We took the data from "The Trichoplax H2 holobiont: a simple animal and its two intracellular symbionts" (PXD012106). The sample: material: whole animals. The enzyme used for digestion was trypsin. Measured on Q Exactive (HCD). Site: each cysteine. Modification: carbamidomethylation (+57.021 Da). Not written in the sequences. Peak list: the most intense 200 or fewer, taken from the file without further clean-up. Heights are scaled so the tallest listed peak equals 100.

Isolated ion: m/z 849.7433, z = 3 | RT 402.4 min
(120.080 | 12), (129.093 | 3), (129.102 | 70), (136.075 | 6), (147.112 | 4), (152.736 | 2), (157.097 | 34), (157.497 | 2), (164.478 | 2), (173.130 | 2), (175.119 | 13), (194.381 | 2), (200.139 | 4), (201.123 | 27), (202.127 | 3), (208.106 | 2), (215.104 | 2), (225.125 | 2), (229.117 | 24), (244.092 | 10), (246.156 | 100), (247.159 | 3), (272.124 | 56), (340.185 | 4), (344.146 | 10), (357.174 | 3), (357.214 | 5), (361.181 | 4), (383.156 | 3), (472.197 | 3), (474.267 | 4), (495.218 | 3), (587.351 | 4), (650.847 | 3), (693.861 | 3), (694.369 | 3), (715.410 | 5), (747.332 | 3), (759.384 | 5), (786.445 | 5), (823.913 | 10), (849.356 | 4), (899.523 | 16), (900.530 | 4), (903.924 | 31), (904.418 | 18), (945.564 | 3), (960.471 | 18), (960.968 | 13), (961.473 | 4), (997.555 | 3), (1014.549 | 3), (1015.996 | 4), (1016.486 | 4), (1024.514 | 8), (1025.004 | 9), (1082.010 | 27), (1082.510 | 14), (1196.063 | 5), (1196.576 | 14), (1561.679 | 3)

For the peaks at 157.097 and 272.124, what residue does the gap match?
The interval measures 115.027 and matches aspartate (D), residue mass 115.027.

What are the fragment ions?
175.119  y1 +R
246.156  y2 +A
361.181  y3 +D
474.267  y4 +L
587.351  y5 +L
715.410  y6 +Q
786.445  y7 +A
899.523  y8 +L
1014.549  y9 +D
693.861  y12 2+ +SRE
759.384  y13 2+ +M
823.913  y14 2+ +E
903.924  y15 2+ +C
960.471  y16 2+ +L
1082.010  y18 2+ +DQ
1196.063  y20 2+ +DL
157.097  b2 +GV
272.124  b3 +D
1015.996  y17-NH3 2+
129.102  a2
201.123  DL-CO internal
215.104  VD internal
229.117  DL internal
244.092  DQ internal
344.146  DLD internal
357.174  LDQ internal
202.127  DL-CO internal isotope
247.159  y2 isotope
694.369  y12 2+ isotope
900.530  y8 isotope
960.968  y16 2+ isotope
961.473  y16 2+ 2nd isotope
1082.510  y18 2+ isotope

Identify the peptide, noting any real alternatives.
GVDLDQLCEMSREDLAQLLDAR
Estimated probability: 99%

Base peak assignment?
m/z 246.156 is due to y2, that is, the last 2 residues (AR), charge 1+.

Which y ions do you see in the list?
y1, y2, y3, y4, y5, y6, y7, y8, y9, y12, y13, y14, y15, y16, y18 and y20.

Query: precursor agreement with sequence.
The theoretical m/z is 849.7441, which gives an error of -0.9 ppm.

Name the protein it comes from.
40S ribosomal protein S15 (TRIADDRAFT_35692, B3RSP2, Trichoplax adhaerens), residues 19 to 40.